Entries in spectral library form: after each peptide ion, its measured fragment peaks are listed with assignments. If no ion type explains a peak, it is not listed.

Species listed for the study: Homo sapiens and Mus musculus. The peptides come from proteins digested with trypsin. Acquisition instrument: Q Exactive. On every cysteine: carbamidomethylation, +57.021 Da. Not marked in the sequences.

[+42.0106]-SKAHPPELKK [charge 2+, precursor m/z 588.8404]
```text
1030.564 -- 12 (b9)
919.520 -- 7 (y8)
902.466 -- 18 (b8)
848.492 -- 20 (y7)
789.384 -- 9 (b7)
711.439 -- 86 (y6)
693.428 -- 9 (y6-H2O)
565.335 -- 27 (internal PPELK)
515.784 -- 10 (b9++)
466.239 -- 52 (b4)
448.228 -- 14 (b4-H2O)
438.243 -- 40 (a4)
437.240 -- 8 (internal PPEL)
388.290 -- 12 (y3)
329.181 -- 12 (b3)
311.169 -- 29 (b3-H2O)
275.208 -- 12 (y2)
258.146 -- 6 (b2)
242.183 -- 8 (internal LK)
240.134 -- 6 (b2-H2O)
209.103 -- 6 (internal AH)
147.112 -- 37 (y1)
130.087 -- 13 (y1-NH3)
129.102 -- 100 (y1-H2O)
110.071 -- 13 (Imm-H)
86.097 -- 6 (Imm-L/I)
84.081 -- 30 (Imm-K-NH3)
84.045 -- 6 (Imm-E-H2O)
```
Probability: 0.99

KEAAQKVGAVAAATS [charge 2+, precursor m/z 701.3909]
```text
1195.676 -- 12 (b13)
1124.633 -- 14 (b12)
1053.607 -- 15 (b11)
982.571 -- 13 (b10)
883.497 -- 8 (b9)
755.440 -- 16 (b7)
692.868 -- 100 (precursor-NH3++)
692.382 -- 46 (precursor-H2O++)
656.370 -- 14 (b6)
648.868 -- 16 (b14++)
598.345 -- 37 (b13++)
562.822 -- 34 (b12++)
554.315 -- 8 (b12-NH3++)
528.283 -- 19 (b5)
527.307 -- 18 (b11++)
492.777 -- 8 (y11-H2O++)
400.220 -- 18 (b4)
331.161 -- 7 (y4-H2O)
329.182 -- 8 (b3)
315.166 -- 10 (internal AAAT)
299.171 -- 8 (internal GAVA)
278.134 -- 7 (y3)
260.125 -- 9 (y3-H2O)
258.147 -- 10 (b2)
240.134 -- 15 (b2-H2O)
228.133 -- 15 (internal VGA)
207.097 -- 45 (y2)
189.087 -- 10 (y2-H2O)
173.092 -- 21 (internal AT)
143.081 -- 9 (internal AA)
129.066 -- 8 (internal GA)
101.071 -- 8 (Imm-Q)
```
Probability: 0.99

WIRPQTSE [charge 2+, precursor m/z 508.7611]
```text
869.463 -- 5 (b7)
841.471 -- 5 (a7)
830.434 -- 16 (y7)
782.430 -- 9 (b6)
765.409 -- 4 (b6-NH3)
764.417 -- 5 (b6-H2O)
717.353 -- 24 (y6)
699.341 -- 5 (y6-H2O)
681.383 -- 12 (b5)
653.387 -- 3 (a5)
561.250 -- 3 (y5)
500.246 -- 6 (precursor-NH3++)
456.271 -- 10 (b3)
439.244 -- 3 (b3-NH3)
426.724 -- 4 (b7-NH3++)
426.230 -- 4 (b7-H2O++)
391.717 -- 3 (b6++)
383.207 -- 9 (b6-NH3++)
341.195 -- 5 (b5++)
332.681 -- 5 (b5-NH3++)
300.170 -- 4 (b2)
272.175 -- 33 (a2)
235.092 -- 28 (y2)
217.081 -- 10 (y2-H2O)
159.092 -- 27 (Imm-W)
148.060 -- 36 (y1)
130.050 -- 7 (y1-H2O)
112.087 -- 4 (Imm-R-NH3)
102.055 -- 11 (Imm-E)
101.071 -- 6 (Imm-Q)
86.097 -- 100 (Imm-L/I)
84.045 -- 9 (Imm-E-H2O)
74.061 -- 7 (Imm-T)
```
Probability: 0.99

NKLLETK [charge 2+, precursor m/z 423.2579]
```text
603.371 -- 21 (y5)
598.355 -- 2 (b5)
490.287 -- 11 (y4)
414.746 -- 12 (precursor-NH3++)
377.204 -- 3 (y3)
366.236 -- 7 (y6++)
359.191 -- 4 (y3-H2O)
357.724 -- 4 (y6-NH3++)
356.228 -- 5 (b3)
339.203 -- 2 (b3-NH3)
338.219 -- 2 (b3-H2O)
248.160 -- 25 (y2)
243.146 -- 4 (b2)
230.149 -- 5 (y2-H2O)
226.118 -- 10 (b2-NH3)
225.135 -- 2 (b2-H2O)
147.113 -- 100 (y1)
130.086 -- 25 (y1-NH3)
129.102 -- 65 (y1-H2O)
102.055 -- 4 (Imm-E)
101.108 -- 3 (Imm-K)
87.056 -- 5 (a1)
86.097 -- 18 (Imm-L/I)
84.081 -- 29 (Imm-K-NH3)
84.045 -- 4 (Imm-E-H2O)
74.061 -- 7 (Imm-T)
```
Probability: 0.99

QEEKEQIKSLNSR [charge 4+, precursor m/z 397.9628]
```text
868.400 -- 7 (b7-NH3)
755.323 -- 11 (b6-NH3)
704.404 -- 26 (y6)
644.287 -- 11 (b5)
576.309 -- 100 (y5)
559.285 -- 8 (y5-NH3)
558.296 -- 7 (y5-H2O)
542.272 -- 11 (b9-NH3++)
537.799 -- 12 (y9++)
528.793 -- 9 (y9-H2O++)
498.263 -- 7 (b8-H2O++)
497.231 -- 6 (b4-H2O)
489.278 -- 28 (y4)
473.277 -- 9 (y8++)
464.767 -- 24 (y8-NH3++)
393.710 -- 69 (precursor-NH3++++)
393.460 -- 80 (precursor-H2O++++)
376.191 -- 72 (y3)
359.169 -- 17 (y3-NH3)
352.705 -- 30 (y6++)
344.194 -- 11 (y6-NH3++)
262.151 -- 64 (y2)
258.145 -- 9 (internal EK)
258.109 -- 7 (b2)
242.186 -- 10 (internal IK)
241.081 -- 27 (b2-NH3)
240.134 -- 31 (internal EK-H2O)
240.096 -- 17 (b2-H2O)
201.123 -- 16 (internal SL)
175.119 -- 50 (y1)
173.128 -- 34 (internal SL-CO)
158.093 -- 6 (y1-NH3)
```
Probability: 0.99